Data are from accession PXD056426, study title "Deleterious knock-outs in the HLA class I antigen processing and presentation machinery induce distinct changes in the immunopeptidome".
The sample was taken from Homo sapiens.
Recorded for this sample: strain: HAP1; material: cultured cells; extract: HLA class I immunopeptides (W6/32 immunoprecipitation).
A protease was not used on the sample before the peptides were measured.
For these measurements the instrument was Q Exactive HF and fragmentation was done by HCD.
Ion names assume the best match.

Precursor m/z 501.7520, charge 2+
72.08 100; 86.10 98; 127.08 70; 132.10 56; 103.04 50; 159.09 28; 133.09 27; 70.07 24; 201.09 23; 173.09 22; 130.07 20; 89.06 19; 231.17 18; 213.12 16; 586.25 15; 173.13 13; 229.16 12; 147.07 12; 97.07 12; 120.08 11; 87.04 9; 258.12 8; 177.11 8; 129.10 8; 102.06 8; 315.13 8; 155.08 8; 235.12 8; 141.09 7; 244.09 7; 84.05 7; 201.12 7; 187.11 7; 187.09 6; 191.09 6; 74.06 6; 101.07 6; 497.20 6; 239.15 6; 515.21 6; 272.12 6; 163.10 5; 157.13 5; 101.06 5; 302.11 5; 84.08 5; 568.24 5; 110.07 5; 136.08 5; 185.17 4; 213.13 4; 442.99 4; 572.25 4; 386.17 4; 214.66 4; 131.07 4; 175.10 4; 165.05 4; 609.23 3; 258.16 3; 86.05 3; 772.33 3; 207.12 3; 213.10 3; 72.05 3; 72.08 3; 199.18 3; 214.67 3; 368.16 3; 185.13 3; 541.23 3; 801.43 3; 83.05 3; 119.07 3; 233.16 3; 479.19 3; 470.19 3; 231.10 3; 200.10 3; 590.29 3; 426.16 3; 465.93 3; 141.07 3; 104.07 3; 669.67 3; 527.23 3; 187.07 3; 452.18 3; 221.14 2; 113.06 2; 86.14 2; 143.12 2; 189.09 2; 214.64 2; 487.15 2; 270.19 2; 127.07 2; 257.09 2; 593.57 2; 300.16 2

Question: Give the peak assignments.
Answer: y1 at 132.10; y2 at 231.17; b2 at 201.09; b3 at 272.12; b6 at 515.21; b7 at 586.25; b8 at 772.33; b5-H2O at 426.16; b6-H2O at 497.20; b7-H2O at 568.24; a2 at 173.09; internal GAA at 200.10; internal ADG at 244.09; internal ADGA at 315.13; imm(V) at 72.08; imm(E-H2O) at 84.05; imm(L/I) at 86.10; imm(E) at 102.06; imm(W) at 159.09

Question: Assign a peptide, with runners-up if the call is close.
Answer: AEADGAAWVL
ID confidence: 99%

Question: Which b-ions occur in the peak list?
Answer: b2, b3, b6, b7 and b8.

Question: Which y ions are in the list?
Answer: y1 and y2.